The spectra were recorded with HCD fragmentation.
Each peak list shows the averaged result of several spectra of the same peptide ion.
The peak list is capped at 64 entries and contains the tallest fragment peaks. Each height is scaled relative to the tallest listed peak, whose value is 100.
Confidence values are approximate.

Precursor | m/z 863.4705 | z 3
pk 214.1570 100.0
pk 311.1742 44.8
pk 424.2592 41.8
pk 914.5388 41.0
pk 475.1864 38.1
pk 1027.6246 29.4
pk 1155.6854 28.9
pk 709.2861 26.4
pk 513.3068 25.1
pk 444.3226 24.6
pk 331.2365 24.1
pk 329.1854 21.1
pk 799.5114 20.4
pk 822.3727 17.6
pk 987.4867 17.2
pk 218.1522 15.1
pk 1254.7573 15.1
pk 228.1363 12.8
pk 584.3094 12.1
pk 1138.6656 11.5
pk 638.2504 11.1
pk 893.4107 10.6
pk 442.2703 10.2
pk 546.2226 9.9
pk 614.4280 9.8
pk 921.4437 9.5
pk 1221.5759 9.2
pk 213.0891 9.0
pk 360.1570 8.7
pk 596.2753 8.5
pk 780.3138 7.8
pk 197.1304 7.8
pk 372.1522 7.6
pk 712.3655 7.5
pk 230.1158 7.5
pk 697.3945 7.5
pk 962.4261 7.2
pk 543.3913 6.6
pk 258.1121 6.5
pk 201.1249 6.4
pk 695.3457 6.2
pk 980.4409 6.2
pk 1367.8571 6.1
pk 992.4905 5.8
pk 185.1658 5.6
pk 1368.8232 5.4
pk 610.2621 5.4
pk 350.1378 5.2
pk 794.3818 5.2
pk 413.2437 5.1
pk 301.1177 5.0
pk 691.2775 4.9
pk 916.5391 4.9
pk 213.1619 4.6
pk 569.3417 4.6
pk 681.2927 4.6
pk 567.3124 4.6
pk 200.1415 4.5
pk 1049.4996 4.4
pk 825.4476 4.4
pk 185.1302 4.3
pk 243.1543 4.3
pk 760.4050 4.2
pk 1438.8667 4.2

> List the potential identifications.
{"[Carbamidomethyl]-AISIAPDFDYALVQIDGQAVILAK": "confident, 99%"}

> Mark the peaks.
214.1570 -> a(2)+; 311.1742 -> b(3)-H2O+; 424.2592 -> b(4)-H2O+; 914.5388 -> y(9)+; 475.1864 -> internal PDFD; 1027.6246 -> y(10)+; 1155.6854 -> y(11)+; 709.2861 -> internal PDFDYA; 513.3068 -> b(5)+; 444.3226 -> y(4)+; 331.2365 -> y(3)+; 329.1854 -> b(3)+; 799.5114 -> y(8)+; 987.4867 -> b(9)+; 218.1522 -> y(2)+; 1254.7573 -> y(12)+; 228.1363 -> internal VQ; 1138.6656 -> y(11)-NH3+; 638.2504 -> internal PDFDY; 442.2703 -> b(4)+; 614.4280 -> y(6)+; 213.0891 -> internal PD; 360.1570 -> internal PDF; 372.1522 -> internal DGQA; 543.3913 -> y(5)+; 201.1249 -> y(2)-NH3+; 185.1658 -> internal LV-CO; 350.1378 -> internal DYA; 301.1177 -> internal DGQ; 213.1619 -> internal LV; 569.3417 -> y(11)-H2O++; 200.1415 -> y(2)-H2O+; 185.1302 -> internal IA; 1438.8667 -> y(14)+

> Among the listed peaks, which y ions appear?
y2, y3, y4, y5, y6, y8, y9, y10, y11, y12 and y14.

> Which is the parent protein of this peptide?
Isoleucine--tRNA ligase (ileS, P00956), residues 252 to 275.